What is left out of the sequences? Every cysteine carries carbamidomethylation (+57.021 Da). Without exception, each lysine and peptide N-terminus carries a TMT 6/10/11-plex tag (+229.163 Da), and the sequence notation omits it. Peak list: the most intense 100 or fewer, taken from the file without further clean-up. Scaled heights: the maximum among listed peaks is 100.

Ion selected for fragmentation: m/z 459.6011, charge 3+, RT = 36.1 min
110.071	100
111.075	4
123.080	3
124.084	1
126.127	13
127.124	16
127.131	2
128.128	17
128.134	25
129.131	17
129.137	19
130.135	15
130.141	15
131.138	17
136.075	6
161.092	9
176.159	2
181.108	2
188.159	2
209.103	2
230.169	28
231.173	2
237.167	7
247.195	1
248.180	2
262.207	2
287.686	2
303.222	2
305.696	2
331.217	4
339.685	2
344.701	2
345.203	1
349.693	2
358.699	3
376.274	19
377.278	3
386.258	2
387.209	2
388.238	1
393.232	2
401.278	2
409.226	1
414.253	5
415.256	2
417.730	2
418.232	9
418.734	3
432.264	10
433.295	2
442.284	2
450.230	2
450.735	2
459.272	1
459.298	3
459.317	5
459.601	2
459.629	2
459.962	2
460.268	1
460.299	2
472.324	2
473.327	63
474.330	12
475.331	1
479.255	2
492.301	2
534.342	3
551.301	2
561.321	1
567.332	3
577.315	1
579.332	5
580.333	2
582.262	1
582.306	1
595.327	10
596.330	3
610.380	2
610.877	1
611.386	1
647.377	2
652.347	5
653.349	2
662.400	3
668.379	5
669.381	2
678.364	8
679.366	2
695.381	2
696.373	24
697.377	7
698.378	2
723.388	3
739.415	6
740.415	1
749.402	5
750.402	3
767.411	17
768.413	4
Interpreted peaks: 376.274 y1 +K, 473.327 y2 +P, 237.167 y2^2, 610.380 y3 +H, 305.696 y3^2, 331.217 b1 +T, 432.264 b2 +T, 595.327 b3 +Y, 696.373 b4 +T, 767.411 b5 +A, 414.253 b2-H2O, 577.315 b3-H2O, 678.364 b4-H2O, 749.402 b5-H2O, 303.222 a1, 567.332 a3, 668.379 a4, 739.415 a5, 459.601 precursor^3, 181.108 AH-CO internal, 209.103 AH internal, 110.071 imm(H), 136.075 imm(Y), 230.169 cleaved tag, 126.127 reporter, 127.124 reporter, 127.131 reporter, 128.128 reporter, 128.134 reporter, 129.131 reporter, 129.137 reporter, 130.135 reporter, 130.141 reporter, 131.138 reporter, 111.075 imm(H)+i, 231.173 cleaved tag+i, 377.278 y1+i, 415.256 b2-H2O+i, 474.330 y2+i, 475.331 y2+2i, 596.330 b3+i, 611.386 y3+i, 669.381 a4+i, 679.366 b4-H2O+i, 697.377 b4+i, 698.378 b4+2i, 740.415 a5+i, 750.402 b5-H2O+i, 768.413 b5+i
Peptide call: TTYTAHPK, confident, 99%
Theoretical neutral mass: 1375.7865 Da
Share of listed intensity explained: 82%
Bonds covered: 7 of 7
Source protein: Hepatocyte growth factor-regulated tyrosine kinase substrate (Hgs, Q99LI8)
Protein positions: 284-291
Taxon: Mus musculus
Precursor neutral mass: 1375.781 Da

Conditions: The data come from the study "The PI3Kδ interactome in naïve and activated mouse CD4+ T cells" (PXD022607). Organism of origin: Mus musculus. Recorded for this sample: material: CD4+ T cell blasts; extract: streptavidin affinity purification; mixed: p110δ-AviTag vs control pull-down, unstimulated vs TCR-stimulated. The digestion used trypsin. Setup: Q Exactive Plus, HCD.